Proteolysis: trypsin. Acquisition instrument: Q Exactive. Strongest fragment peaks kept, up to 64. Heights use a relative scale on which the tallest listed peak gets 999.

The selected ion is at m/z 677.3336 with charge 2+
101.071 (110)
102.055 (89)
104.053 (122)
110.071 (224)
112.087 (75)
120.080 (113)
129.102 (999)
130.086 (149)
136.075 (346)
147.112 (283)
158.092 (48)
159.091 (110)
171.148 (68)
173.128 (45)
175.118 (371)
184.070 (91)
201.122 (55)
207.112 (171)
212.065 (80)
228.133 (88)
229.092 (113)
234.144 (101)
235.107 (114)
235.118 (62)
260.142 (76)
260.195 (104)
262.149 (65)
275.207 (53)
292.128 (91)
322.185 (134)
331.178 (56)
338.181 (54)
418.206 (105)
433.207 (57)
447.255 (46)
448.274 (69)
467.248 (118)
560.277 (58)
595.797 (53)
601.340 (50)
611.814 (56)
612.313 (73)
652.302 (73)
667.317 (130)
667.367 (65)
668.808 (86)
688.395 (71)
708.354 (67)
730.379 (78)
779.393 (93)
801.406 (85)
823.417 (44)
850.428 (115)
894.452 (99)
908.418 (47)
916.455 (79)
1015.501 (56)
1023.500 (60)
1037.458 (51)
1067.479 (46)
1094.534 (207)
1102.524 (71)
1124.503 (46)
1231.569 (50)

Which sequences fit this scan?
MKAEAGDEYVLK (0.90)

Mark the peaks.
147.112: y1 | 260.195: y2 | 823.417: y7 | 894.452: y8 | 1023.500: y9 | 1094.534: y10 | 611.814: y11++ | 260.142: b2 | 331.178: b3 | 129.102: y1-H2O | 130.086: y1-NH3 | 102.055: Imm-E | 104.053: Imm-M | 136.075: Imm-Y | 612.313: y11++ iso1
Apparently also in the isolation window: NNGGC(cam)AAMETLSK [z=2] - 229.092: b2 | 234.144: y2 | 448.274: y4 | 708.354: y6 | 779.393: y7 | 850.428: y8 | 1067.479: y10 | 1124.503: y11